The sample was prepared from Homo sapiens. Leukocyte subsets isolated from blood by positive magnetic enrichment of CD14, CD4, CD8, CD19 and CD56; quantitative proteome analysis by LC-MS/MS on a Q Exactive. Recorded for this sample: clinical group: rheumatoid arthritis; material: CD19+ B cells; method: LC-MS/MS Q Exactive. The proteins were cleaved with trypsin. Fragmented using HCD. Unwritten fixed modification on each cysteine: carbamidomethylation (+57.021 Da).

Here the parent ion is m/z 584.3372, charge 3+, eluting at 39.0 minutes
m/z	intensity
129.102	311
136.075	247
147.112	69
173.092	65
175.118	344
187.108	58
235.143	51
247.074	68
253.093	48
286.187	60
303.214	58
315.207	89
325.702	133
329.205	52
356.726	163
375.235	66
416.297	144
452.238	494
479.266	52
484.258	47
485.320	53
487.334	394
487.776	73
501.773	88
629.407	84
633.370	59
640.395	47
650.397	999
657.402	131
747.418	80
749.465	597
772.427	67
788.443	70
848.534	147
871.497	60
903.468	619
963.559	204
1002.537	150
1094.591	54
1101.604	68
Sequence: RKTVTAMDVVYALKR
Est. probability: 99%
Formula: C77H135N23O21S
Theoretical neutral mass: 1749.9924 Da
Error: -1.5 ppm
Explained intensity: 82%
Cleavages seen: 10 of 14
Source protein: Histone H4 (H4C1, P62805)
Residues: 79-93
Stretches of unproven order: R1-V4, T5-A6
Assigned peaks: y1 175.118 | y2 303.214 | y3 416.297 | y4 487.334 | y5 650.397 | y5++ 325.702 | y6 749.465 | y6++ 375.235 | y7 848.534 | y8 963.559 | y9 1094.591 | b4 485.320 | b6 657.402 | b6++ 329.205 | b7 788.443 | b8 903.468 | b8++ 452.238 | b9 1002.537 | b9++ 501.773 | b10 1101.604 | y2-NH3 286.187 | y5-NH3 633.370 | a6 629.407 | internal TA 173.092 | internal MD 247.074 | imm(Y) 136.075